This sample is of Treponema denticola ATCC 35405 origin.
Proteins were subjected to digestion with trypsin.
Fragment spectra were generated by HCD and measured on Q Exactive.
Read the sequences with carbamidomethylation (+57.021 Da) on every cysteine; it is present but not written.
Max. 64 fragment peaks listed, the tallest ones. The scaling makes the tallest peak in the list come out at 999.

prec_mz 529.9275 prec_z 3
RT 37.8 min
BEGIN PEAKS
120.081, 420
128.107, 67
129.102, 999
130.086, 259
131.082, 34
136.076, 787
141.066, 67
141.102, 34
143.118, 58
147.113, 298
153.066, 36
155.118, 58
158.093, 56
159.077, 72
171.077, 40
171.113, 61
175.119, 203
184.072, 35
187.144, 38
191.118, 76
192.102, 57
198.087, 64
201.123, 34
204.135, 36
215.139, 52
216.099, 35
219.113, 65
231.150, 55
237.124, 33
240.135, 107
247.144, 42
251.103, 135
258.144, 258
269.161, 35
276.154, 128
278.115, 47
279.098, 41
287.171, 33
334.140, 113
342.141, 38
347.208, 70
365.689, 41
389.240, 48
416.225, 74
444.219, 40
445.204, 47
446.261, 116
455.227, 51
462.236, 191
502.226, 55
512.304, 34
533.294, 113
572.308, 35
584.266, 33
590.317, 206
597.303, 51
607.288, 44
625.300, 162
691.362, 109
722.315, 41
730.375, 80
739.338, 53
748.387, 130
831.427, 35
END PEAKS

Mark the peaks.
| m/z | ion |
|---|---|
| 120.081 | imm F |
| 129.102 | y1-H2O+ |
| 130.086 | y1-NH3+ |
| 131.082 | internal-TG-CO |
| 136.076 | imm Y |
| 141.066 | internal-TG-H2O |
| 143.118 | internal-GL-CO |
| 147.113 | y1+ |
| 159.077 | internal-TG |
| 171.113 | internal-GL |
| 191.118 | internal-FA-CO |
| 198.087 | internal-NT-H2O |
| 216.099 | internal-NT |
| 219.113 | internal-FA |
| 251.103 | internal-DY-CO |
| 258.144 | y2-H2O+ |
| 276.154 | y2+ |
| 278.115 | internal-YN |
| 279.098 | internal-DY |
| 334.140 | internal-FAD |
| 347.208 | b3+ |
| 365.689 | y8-H2O++ |
| 389.240 | y3+ |
| 445.204 | b4-NH3+ |
| 446.261 | y4+ |
| 462.236 | b4+ |
| 533.294 | y5+ |
| 572.308 | y6-H2O+ |
| 590.317 | y6+ |
| 597.303 | a5+ |
| 607.288 | b5-H2O+ |
| 625.300 | b5+ |
| 691.362 | y7+ |
| 722.315 | b6-NH3+ |
| 730.375 | y8-H2O+ |
| 739.338 | b6+ |
| 748.387 | y8+ |
| 831.427 | y9-H2O+ |

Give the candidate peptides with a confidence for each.
KFADYNTGTGSGLEK
Reliability: high
Competing matches: none found